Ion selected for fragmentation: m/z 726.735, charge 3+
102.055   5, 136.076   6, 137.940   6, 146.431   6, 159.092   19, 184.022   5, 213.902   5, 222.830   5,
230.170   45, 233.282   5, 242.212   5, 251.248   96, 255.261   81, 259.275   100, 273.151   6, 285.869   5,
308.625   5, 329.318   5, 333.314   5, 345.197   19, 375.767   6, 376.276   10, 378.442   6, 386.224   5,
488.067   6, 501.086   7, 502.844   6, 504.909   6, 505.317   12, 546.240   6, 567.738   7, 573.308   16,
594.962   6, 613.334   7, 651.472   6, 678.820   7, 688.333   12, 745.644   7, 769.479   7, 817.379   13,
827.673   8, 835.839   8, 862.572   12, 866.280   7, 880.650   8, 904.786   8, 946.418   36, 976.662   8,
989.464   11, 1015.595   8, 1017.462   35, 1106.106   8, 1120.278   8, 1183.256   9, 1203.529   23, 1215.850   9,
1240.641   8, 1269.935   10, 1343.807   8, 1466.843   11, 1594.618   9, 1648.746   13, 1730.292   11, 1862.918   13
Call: [TMT6plex]-DIDDEEAWIK[TMT6plex]EK[TMT6plex] (prob. 0.99)
PTMs: a TMT 6/10/11-plex tag on the N-terminus, a TMT 6/10/11-plex tag on K10 and a TMT 6/10/11-plex tag on K12 | Molecular formula: C89[13C]12H159N18[15N]3O31 | Monoisotopic mass: 2177.1824 Da | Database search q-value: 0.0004 | Protein: Spectrin alpha (MGAL_10B045158, A0A8B6D810) | Location: 1729-1740 | Organism: Mytilus galloprovincialis | Precursor neutral mass: 2177.183 Da
Annotated peaks: imm(E) (102.06), imm(W) (159.09), cleaved tag (230.17), b(1) (345.20), y(1) (376.28), y(2) (505.32), b(3) (573.31), b(4) (688.33), b(5) (817.38), y(3) (862.57), b(6) (946.42), a(7) (989.46), b(7) (1017.46), b(8) (1203.53), y(7)-H2O (1343.81)

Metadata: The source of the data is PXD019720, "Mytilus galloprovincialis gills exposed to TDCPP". The biological material was derived from Mytilus galloprovincialis. Sample details: run type: fraction series; material: gills; mixed conditions: control, solvent control (acetone) and TDCPP 10 µg/L at 7 and 28 days; extract: high pH reversed-phase peptide fraction; fraction: fraction 3. Proteins were proteolysed with trypsin. Measurements were performed with LTQ Orbitrap Elite as the instrument.